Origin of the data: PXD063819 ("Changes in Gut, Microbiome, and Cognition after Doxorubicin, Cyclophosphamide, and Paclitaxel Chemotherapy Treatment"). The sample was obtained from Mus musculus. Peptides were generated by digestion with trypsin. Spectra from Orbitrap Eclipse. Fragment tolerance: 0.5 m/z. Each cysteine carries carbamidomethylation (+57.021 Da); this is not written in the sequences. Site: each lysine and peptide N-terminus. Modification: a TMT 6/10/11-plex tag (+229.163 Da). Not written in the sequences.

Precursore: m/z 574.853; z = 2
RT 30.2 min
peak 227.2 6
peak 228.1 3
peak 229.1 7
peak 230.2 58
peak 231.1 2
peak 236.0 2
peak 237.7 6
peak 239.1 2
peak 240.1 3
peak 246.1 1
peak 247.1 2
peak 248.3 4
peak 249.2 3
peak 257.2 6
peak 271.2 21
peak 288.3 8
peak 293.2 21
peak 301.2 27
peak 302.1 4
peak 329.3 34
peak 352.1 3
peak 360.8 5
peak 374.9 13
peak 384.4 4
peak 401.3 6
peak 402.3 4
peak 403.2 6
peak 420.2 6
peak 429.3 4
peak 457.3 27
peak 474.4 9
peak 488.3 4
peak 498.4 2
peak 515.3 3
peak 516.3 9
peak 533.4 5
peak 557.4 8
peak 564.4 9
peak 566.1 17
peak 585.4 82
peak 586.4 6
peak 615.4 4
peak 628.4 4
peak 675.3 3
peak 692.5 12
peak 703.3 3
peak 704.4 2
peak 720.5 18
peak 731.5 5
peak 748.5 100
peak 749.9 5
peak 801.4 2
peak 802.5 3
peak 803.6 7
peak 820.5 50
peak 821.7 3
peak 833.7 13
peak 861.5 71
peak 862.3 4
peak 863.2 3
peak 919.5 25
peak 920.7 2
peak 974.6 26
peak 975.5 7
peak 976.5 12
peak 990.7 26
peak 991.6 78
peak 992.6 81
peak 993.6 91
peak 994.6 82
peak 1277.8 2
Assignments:
288.3,y2 +IR
401.3,y3 +I
564.4,y4 +Y
692.5,y5 +Q
820.5,y6 +Q
329.3,b1 +V
457.3,b2 +Q
585.4,b3 +Q
748.5,b4 +Y
861.5,b5 +I
974.6,b6 +I
271.2,y2-17
802.5,y6-18
731.5,b4-17
301.2,a1
429.3,a2
557.4,a3
720.5,a4
566.1,precursor-18^2
586.4,b3 M+1
975.5,b6 M+1
Assignment: VQQYIIR
Confidence in the match: very strong
PTMs: only the fixed ones; Formula: C50[13C]4H90N13[15N]O13; Calculated mass: 1147.6916 Da; Intensity explained: 45%; Cleavages seen: 6 of 6; Measured neutral mass: 1147.691 Da; Order not shown by the fragments: none